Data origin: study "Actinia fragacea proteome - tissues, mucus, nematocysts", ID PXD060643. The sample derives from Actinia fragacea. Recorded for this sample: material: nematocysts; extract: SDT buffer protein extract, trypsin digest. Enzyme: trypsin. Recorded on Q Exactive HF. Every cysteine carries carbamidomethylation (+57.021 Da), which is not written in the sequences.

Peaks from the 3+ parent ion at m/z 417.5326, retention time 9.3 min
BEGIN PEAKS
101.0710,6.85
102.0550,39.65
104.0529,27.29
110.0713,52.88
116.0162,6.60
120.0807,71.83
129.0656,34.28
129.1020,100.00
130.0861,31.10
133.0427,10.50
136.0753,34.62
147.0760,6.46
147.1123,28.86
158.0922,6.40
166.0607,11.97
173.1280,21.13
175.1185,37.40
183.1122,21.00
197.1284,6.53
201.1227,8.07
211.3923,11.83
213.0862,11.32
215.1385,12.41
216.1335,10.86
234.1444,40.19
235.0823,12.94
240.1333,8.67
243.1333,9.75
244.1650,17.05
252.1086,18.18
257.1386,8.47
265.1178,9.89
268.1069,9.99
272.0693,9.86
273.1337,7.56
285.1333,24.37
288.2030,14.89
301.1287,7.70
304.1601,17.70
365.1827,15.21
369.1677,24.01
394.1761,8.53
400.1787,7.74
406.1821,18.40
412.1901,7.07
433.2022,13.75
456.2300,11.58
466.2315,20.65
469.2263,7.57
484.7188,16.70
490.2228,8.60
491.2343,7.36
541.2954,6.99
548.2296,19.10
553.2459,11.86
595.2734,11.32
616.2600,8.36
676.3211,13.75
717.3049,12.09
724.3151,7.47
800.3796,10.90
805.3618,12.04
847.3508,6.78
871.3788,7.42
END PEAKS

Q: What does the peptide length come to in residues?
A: The peptide is 10 residues long.

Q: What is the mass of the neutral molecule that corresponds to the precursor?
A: It comes to 1249.576 Da, via (m/z − 1.00728) × 3.

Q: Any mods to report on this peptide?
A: No, there is none to report.

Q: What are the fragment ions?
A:
ion	m/z
y(1)+ +K	147.1123
y(2)+ +S	234.1444
y(3)+ +M	365.1827
y(4)+ +T	466.2315
y(5)+ +E	595.2734
y(6)+ +E	724.3151
y(7)+ +F	871.3788
b(2)+ +NH	252.1086
y(1)-H2O+	129.1020
y(1)-NH3+	130.0861
y(2)-H2O+	216.1335
y(8)-H2O++	491.2343
b(2)-NH3+	235.0823
immonium E	102.0550
immonium M	104.0529
immonium H	110.0713
immonium F	120.0807

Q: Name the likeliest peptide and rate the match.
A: NHKFEETMSK (99%)
Apparently also in the isolation window: FHYEKDEER (3+), giving y(1)+ 175.1185, b(2)+ 285.1333, y(2)+ 304.1601, y(3)+ 433.2022, y(4)+ 548.2296, y(5)+ 676.3211, y(6)+ 805.3618